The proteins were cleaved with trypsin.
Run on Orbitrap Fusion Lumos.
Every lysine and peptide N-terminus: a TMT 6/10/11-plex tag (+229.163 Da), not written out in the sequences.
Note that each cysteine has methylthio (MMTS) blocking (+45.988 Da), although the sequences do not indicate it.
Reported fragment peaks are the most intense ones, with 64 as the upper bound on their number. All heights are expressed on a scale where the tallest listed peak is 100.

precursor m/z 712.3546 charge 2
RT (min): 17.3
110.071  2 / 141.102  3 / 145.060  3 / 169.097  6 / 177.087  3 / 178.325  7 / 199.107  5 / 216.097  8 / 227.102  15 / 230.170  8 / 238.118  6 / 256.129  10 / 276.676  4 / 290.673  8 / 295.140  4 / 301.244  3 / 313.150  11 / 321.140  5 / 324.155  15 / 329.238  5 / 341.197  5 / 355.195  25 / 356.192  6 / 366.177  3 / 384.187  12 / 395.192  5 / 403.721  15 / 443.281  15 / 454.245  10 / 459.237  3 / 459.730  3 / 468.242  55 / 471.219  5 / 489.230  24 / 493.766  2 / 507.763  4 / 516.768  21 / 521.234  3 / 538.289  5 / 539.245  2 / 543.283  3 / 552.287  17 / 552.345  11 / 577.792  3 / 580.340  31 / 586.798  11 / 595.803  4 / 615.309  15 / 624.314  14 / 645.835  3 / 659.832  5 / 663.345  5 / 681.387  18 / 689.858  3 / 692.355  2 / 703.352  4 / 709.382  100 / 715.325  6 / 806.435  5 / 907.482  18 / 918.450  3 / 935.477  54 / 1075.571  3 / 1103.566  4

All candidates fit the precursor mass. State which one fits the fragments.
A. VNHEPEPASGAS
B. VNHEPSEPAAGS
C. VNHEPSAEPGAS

Answer: A, VNHEPEPASGAS. b and y ion matches: 17 for A, 8 for B and 10 for C.

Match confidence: near certain, 99%
Fragment assignments: imm H at 110.071, int(PA-CO) at 141.102, int(SG) at 145.060, int(PA) at 169.097, y2 at 177.087, int(EP-CO) at 199.107, y3-H2O at 216.097, int(EP) at 227.102, cleaved tag at 230.170, int(PAS-H2O) at 238.118, int(PAS) at 256.129, a1 at 301.244, int(PASG) at 313.150, y4 at 321.140, int(PEP) at 324.155, b1 at 329.238, int(PASGA) at 384.187, int(PEPA) at 395.192, b2 at 443.281, b6-H2O 2+ at 459.237, b6-NH3 2+ at 459.730, b6 2+ at 468.242, y6-H2O at 471.219, y6 at 489.230, b7-H2O 2+ at 507.763, b7 2+ at 516.768, int(PEPASG) at 539.245, b8-H2O 2+ at 543.283, b8 2+ at 552.287, a3 at 552.345, b3 at 580.340, b9-H2O 2+ at 586.798, b9 2+ at 595.803, b10-H2O 2+ at 615.309, b10 2+ at 624.314, b11 2+ at 659.832, a4 at 681.387, b4-NH3 at 692.355, p-H2O 2+ at 703.352, b4 at 709.382, y8 at 715.325, b5 at 806.435, a6 at 907.482, b6-NH3 at 918.450, b6 at 935.477, a8 at 1075.571, b8 at 1103.566